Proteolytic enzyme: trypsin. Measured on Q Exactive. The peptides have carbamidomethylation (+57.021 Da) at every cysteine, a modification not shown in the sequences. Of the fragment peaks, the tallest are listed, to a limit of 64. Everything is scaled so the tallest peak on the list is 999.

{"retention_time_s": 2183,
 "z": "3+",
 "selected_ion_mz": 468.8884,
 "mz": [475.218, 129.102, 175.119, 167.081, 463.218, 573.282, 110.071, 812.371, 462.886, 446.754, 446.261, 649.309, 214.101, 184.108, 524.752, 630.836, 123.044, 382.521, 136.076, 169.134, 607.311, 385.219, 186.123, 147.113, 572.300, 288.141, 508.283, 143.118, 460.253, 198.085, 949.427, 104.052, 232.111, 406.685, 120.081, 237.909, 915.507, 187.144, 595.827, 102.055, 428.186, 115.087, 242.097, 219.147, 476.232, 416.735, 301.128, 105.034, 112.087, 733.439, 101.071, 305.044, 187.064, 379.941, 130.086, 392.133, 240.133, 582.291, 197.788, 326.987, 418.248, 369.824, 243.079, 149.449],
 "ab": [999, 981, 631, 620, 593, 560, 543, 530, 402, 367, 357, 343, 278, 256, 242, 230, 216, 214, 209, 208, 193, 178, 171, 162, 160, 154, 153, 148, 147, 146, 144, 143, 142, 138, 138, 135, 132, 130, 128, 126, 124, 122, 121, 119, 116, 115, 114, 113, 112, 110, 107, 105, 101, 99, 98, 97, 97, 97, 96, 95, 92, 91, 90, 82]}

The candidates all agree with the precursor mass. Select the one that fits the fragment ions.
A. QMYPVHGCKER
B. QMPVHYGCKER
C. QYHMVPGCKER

Candidate B: QMPVHYGCKER. Matched b and y ions: 3 for A, 8 for B and 2 for C.

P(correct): 0.99
Labelled peaks:
ion	m/z
a(1)	101.071
imm E	102.055
imm M	104.052
imm H	110.071
imm R-17	112.087
imm Y	136.076
y(1)	175.119
a(2)	232.111
b(2)-18	242.097
b(2)-17	243.079
b(5)-18^2+	288.141
int. HY	301.128
y(9)^3+	382.521
y(6)^2+	406.685
precursor-18^3+	462.886
precursor-17^3+	463.218
y(7)^2+	475.218
y(8)^2+	524.752
y(9)^2+	573.282
y(5)	649.309
y(6)	812.371
y(7)	949.427